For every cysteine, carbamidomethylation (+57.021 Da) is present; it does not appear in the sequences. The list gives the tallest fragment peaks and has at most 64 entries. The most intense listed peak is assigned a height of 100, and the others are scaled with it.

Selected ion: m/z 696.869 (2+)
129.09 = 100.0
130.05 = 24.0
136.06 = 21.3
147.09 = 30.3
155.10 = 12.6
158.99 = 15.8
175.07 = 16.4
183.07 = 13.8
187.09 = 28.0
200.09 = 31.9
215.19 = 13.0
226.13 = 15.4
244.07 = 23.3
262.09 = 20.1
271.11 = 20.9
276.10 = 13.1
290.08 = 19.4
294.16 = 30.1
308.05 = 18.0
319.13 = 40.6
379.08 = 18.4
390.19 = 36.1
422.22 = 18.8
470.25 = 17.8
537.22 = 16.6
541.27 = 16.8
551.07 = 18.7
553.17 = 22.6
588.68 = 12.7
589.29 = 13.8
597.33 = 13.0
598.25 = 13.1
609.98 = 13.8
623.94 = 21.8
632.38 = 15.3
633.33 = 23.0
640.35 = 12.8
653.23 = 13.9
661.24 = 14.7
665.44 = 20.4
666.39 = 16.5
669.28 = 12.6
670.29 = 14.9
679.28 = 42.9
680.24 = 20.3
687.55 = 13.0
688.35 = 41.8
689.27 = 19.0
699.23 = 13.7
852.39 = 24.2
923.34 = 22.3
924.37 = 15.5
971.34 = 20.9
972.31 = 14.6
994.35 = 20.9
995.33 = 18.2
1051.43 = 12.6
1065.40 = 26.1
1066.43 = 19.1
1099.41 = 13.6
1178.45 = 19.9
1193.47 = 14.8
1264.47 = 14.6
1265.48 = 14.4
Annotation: [(129.09, "y1-H2O"), (147.09, "y1"), (158.99, "imm. W"), (183.07, "b2-NH3"), (200.09, "b2"), (276.10, "y2-H2O"), (294.16, "y2"), (422.22, "y3"), (470.25, "b5"), (537.22, "y4"), (541.27, "b6"), (597.33, "y10 2+"), (623.94, "b11 2+ or y11-H2O 2+"), (852.39, "y6"), (923.34, "y7"), (924.37, "y7 iso1"), (971.34, "b9"), (972.31, "b9 iso1"), (994.35, "y8"), (1065.40, "y9"), (1066.43, "y9 iso1"), (1099.41, "b10"), (1193.47, "y10"), (1264.47, "y11"), (1265.48, "y11 iso1")]
Suggested sequence: KAQAAAWEDKFK
Match confidence: 99%
PTMs: none
Share of listed intensity explained: 42%
Backbone bonds with an ion: 10 of 11
Precursor neutral mass: 1391.723 Da
Stretches of unproven order: W7-E8

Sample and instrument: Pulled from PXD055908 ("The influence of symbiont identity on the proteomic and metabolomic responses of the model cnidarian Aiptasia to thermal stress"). Sample organism: Exaiptasia diaphana. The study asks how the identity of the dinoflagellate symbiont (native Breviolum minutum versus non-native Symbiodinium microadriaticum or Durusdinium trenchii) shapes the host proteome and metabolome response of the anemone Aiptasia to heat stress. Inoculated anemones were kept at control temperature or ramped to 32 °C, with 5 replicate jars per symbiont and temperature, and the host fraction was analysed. Conditions of this sample: material: host tissue fraction (symbionts removed). Digest: trypsin. For these measurements the instrument was Orbitrap Fusion Lumos and fragmentation was done by HCD. The fragment scans are low resolution (about ±0.5 m/z).